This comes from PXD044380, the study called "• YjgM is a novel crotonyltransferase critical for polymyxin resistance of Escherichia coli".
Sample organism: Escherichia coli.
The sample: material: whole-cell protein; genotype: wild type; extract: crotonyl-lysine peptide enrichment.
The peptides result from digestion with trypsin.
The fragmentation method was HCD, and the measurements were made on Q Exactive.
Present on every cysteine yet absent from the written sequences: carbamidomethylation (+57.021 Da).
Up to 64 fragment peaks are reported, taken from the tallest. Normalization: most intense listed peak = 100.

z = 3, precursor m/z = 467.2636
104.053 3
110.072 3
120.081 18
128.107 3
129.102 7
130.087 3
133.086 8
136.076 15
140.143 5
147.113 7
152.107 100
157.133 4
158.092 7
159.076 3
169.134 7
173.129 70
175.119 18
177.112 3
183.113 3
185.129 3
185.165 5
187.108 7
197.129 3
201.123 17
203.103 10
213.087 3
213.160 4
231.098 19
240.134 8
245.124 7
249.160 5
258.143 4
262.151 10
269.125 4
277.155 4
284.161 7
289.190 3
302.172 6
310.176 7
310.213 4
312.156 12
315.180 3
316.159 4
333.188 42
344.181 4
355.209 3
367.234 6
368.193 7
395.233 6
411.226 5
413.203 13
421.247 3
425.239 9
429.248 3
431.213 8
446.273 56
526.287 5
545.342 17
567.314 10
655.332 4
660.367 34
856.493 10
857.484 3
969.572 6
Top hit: SLTEIK(cr)DVLASR (99%)
Formula: C61H106N16O21
Calculated mass: 1398.7718 Da
Error: -2.1 ppm
Bonds covered: 10 of 11
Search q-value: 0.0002
Protein match: DNA-directed RNA polymerase subunit alpha (rpoA, P0A7Z6)
Residues whose order the peaks leave open: S1-L2
Labelled peaks:
104.053 3 none
110.072 3 none
120.081 18 none
128.107 3 none
129.102 7 none
130.087 3 none
133.086 8 none
136.076 15 none
140.143 5 none
147.113 7 none
152.107 100 none
157.133 4 internal LA-CO
158.092 7 y1-NH3
159.076 3 internal AS
169.134 7 none
173.129 70 a2
175.119 18 y1
177.112 3 none
183.113 3 b2-H2O
185.129 3 internal LA
185.165 5 internal VL-CO
187.108 7 none
197.129 3 none
201.123 17 b2
203.103 10 internal TE-CO
213.087 3 internal TE-H2O
213.160 4 internal VL
231.098 19 internal TE
240.134 8 none
245.124 7 y2-NH3
249.160 5 none
258.143 4 none
262.151 10 y2
269.125 4 none
277.155 4 none
284.161 7 b3-H2O
289.190 3 none
302.172 6 b3
310.176 7 none
310.213 4 internal IK(cr)
312.156 12 internal K(cr)D
315.180 3 y3-H2O
316.159 4 y3-NH3
333.188 42 y3
344.181 4 internal LTE
355.209 3 none
367.234 6 none
368.193 7 none
395.233 6 none
411.226 5 internal K(cr)DV
413.203 13 b4-H2O
421.247 3 none
425.239 9 internal IK(cr)D
429.248 3 y4-NH3
431.213 8 b4
446.273 56 y4
526.287 5 b5-H2O
545.342 17 y5
567.314 10 none
655.332 4 none
660.367 34 y6
856.493 10 y7
857.484 3 none
969.572 6 y8